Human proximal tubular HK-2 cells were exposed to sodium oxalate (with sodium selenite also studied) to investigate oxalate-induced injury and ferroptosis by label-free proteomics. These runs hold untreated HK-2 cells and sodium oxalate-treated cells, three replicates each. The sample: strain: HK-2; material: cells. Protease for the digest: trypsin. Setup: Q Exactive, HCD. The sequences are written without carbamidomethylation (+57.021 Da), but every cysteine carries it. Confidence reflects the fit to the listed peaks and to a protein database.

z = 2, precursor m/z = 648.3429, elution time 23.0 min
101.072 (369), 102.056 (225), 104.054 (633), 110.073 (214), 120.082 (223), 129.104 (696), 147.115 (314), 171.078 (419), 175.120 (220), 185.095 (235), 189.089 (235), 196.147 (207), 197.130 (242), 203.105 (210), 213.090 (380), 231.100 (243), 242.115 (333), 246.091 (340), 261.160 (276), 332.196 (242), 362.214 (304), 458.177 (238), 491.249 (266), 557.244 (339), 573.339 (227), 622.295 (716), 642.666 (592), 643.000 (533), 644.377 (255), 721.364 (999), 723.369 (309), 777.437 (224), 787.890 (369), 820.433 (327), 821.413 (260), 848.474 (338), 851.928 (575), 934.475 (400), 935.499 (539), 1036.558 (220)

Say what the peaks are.
101.072 -> imm Q; 120.082 -> imm F; 129.104 -> y1-18; 147.115 -> y1; 171.078 -> b2-18; 189.089 -> b2; 242.115 -> b3-18; 332.196 -> y3; 573.339 -> y6; 644.377 -> y7; 848.474 -> y9; 935.499 -> y10; 1036.558 -> y11

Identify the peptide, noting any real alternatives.
STATSGFAGAIGQK
Chance of being right: 0.99

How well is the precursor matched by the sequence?
Using the theoretical m/z of 648.3331, one obtains an error of +15.1 ppm.

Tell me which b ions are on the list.
b2.

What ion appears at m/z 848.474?
The signal at m/z 848.474 corresponds to y9, namely the last 9 residues (GFAGAIGQK), charge 1+.

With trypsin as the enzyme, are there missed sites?
No missed cleavages.